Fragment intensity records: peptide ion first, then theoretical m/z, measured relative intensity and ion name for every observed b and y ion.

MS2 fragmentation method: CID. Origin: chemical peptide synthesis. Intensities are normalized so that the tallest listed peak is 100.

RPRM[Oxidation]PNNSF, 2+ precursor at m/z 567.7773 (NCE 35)
166.086 2 y1
253.118 9 y2
254.161 100 b2
279.152 1 b4^2
367.161 5 y3
384.700 16 b6^2
410.262 49 b3
441.200 1 y7^2
441.722 31 b7^2
481.204 3 y4
485.238 59 b8^2
489.727 22 y8^2
557.298 17 b4
578.257 31 y5
654.350 1 b5
725.292 11 y6
768.393 1 b6
881.393 56 y7
882.436 15 b7
978.446 31 y8

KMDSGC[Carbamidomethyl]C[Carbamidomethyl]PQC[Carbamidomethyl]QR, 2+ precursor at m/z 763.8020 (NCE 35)
260.143 1 b2
303.178 7 y2
375.170 17 b3
420.146 2 b7^2
462.202 8 b4
463.208 31 y3
519.223 6 b5
532.702 5 b9^2
533.205 5 y8^2
591.267 4 y4
634.234 7 y10^2
676.746 12 b11^2
679.254 17 b6
688.320 100 y5
699.755 32 y11^2
839.284 32 b7
848.350 52 y6
936.337 2 b8
1008.381 29 y7
1064.396 14 b9
1065.402 40 y8
1152.434 81 y9
1224.426 4 b10
1267.461 62 y10
1352.485 5 b11
1398.502 25 y11

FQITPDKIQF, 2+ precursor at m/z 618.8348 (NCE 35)
276.134 96 b2
294.145 12 y2
374.205 1 y6^2
389.218 35 b3
407.229 3 y3
415.724 1 b7^2
424.729 1 y7^2
472.266 31 b8^2
481.271 17 y8^2
490.266 44 b4
535.324 3 y4
536.295 100 b9^2
545.301 7 y9^2
587.319 1 b5
650.351 2 y5
702.346 2 b6
747.404 99 y6
830.441 10 b7
848.451 80 y7
943.525 43 b8
961.535 87 y8
1071.583 16 b9
1089.594 1 y9

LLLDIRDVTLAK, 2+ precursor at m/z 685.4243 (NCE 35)
218.150 17 y2
227.175 17 b2
323.692 1 y6^2
331.234 13 y3
340.259 3 b3
432.282 18 y4
455.286 22 b4
458.285 100 y8^2
469.787 2 b8^2
515.798 14 y9^2
520.311 11 b9^2
531.350 59 y5
568.370 5 b5
572.340 51 y10^2
576.853 4 b10^2
612.372 3 b11^2
628.882 28 y11^2
646.377 13 y6
724.472 10 b6
802.478 14 y7
839.499 79 b7
915.562 73 y8
938.567 25 b8
1030.589 23 y9
1039.615 50 b9
1143.673 27 y10
1152.699 77 b10
1223.736 92 b11
1256.757 1 y11

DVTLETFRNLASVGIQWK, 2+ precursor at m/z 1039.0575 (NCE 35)
316.150 3 b3
333.192 15 y2
429.234 1 b4
461.251 11 y3
501.293 2 y9^2
558.277 3 b5
558.314 3 y10^2
574.335 7 y4
595.314 3 b10^2
630.833 4 b11^2
631.356 62 y5
636.365 2 y11^2
659.325 2 b6
674.349 2 b12^2
709.899 1 y12^2
730.425 21 y6
752.394 7 b14^2
760.423 16 y13^2
806.393 2 b7
808.936 1 b15^2
817.457 50 y7
824.944 5 y14^2
872.965 3 b16^2
881.486 8 y15^2
888.494 27 y8
932.010 12 y16^2
962.494 15 b8
1001.578 10 y9
1076.537 12 b9
1115.621 10 y10
1189.621 34 b10
1260.658 73 b11
1271.722 9 y11
1347.690 33 b12
1418.790 28 y12
1446.759 100 b13
1503.780 21 b14
1519.838 9 y13
1616.864 58 b15
1648.881 5 y14
1744.923 45 b16
1761.965 1 y15
1931.002 6 b17

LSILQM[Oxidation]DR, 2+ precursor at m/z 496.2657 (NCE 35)
175.119 4 y1
201.123 13 b2
283.124 2 y4^2
290.146 9 y2
314.207 22 b3
339.666 5 y5^2
396.208 63 y6^2
427.292 20 b4
437.181 31 y3
439.724 11 y7^2
555.350 7 b5
565.240 100 y4
678.324 97 y5
702.385 3 b6
791.408 42 y6
817.412 4 b7
878.440 14 y7

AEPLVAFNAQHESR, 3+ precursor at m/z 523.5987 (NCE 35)
175.119 1 y1
196.100 1 y3^2
201.087 100 b2
262.151 3 y2
264.630 2 y4^2
298.140 3 b3
328.659 1 y5^2
364.178 2 y6^2
391.194 1 y3
411.224 11 b4
421.199 8 y7^2
494.733 34 y8^2
510.292 22 b5
528.253 2 y4
530.252 52 y9^2
579.786 62 y10^2
581.329 13 b6
589.801 1 b11^2
636.328 23 y11^2
654.323 4 b12^2
727.348 3 y6
728.398 7 b7
749.376 2 y13^2
841.391 1 y7
842.441 1 b8
913.478 1 b9
988.460 1 y8
1041.536 1 b10
1059.497 1 y9
1158.565 1 y10

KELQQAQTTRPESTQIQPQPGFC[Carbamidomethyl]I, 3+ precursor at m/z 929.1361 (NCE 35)
292.133 3 y2
314.177 1 b5^2
371.229 1 b3
413.725 1 b7^2
439.201 1 y3
464.248 1 b8^2
496.222 1 y4
499.287 1 b4
592.823 2 b10^2
593.275 40 y5
627.346 1 b5
698.383 1 b6
705.870 1 b12^2
721.334 1 y6
749.386 1 b13^2
799.910 3 b14^2
818.387 35 y7
826.442 2 b7
863.940 3 b15^2
920.482 21 b16^2
946.445 5 y8
980.483 1 y17^2
984.511 96 b17^2
1028.537 2 b9
1033.037 2 b18^2
1044.513 1 y18^2
1059.529 1 y9
1080.031 1 y19^2
1097.067 100 b19^2
1145.593 1 b20^2
1174.104 4 b21^2
1184.638 1 b10
1187.588 1 y10
1208.090 1 y21^2
1247.638 27 b22^2
1264.632 1 y22^2
1281.691 1 b11
1288.635 1 y11
1327.653 1 b23^2
1329.153 1 y23^2
1375.667 1 y12
1410.734 1 b12
1497.766 1 b13
1601.763 1 y14
1839.956 1 b16